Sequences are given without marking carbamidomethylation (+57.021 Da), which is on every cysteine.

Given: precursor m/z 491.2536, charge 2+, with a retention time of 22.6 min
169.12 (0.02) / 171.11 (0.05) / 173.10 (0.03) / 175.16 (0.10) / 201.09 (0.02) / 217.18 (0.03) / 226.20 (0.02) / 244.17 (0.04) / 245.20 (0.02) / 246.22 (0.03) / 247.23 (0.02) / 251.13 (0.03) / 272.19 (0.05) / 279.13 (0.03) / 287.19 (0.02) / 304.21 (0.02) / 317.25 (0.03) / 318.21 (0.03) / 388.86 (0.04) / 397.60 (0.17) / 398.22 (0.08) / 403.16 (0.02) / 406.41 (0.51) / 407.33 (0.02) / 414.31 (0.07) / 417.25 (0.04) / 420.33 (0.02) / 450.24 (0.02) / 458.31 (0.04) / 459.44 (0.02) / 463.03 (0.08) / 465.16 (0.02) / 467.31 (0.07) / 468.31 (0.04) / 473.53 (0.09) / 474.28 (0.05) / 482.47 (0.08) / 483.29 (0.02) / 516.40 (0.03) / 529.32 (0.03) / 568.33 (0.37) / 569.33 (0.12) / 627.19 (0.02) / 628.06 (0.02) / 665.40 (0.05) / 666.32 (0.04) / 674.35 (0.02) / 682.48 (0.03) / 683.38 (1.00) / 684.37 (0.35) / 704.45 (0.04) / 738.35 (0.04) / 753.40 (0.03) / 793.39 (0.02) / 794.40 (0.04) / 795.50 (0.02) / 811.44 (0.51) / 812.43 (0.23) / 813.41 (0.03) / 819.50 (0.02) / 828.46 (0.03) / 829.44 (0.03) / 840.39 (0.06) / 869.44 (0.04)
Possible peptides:
1. GLKDTYER, 0.99
Elemental formula: C42H68N12O15 | Mass error: -0.1 ppm | Intensity explained: 67% | Precursor neutral mass: 980.493 Da | Residues the ladder does not order: G1-L2
Ions assigned: 171.11 is b2, 175.16 is y1, 287.19 is y2-NH3, 304.21 is y2, 406.41 is y6²⁺, 414.31 is b4, 450.24 is y3-NH3, 467.31 is y3, 568.33 is y4, 569.33 is y4+i, 665.40 is y5-H2O, 683.38 is y5, 684.37 is y5+i, 793.39 is y6-H2O, 794.40 is y6-NH3, 795.50 is y6-NH3+i, 811.44 is y6, 812.43 is y6+i

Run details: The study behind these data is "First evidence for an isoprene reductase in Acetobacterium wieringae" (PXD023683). Conditions of this sample: organism: enrichment culture (Acetobacterium wieringae and Comamonas sp.); material: cells; medium: H2/bicarbonate minimal medium; treatment: isoprene; time: 10 days. Digestion was done with trypsin. For these measurements the instrument was Orbitrap Fusion Lumos and fragmentation was done by HCD. The fragment scans are low resolution (about ±0.5 m/z).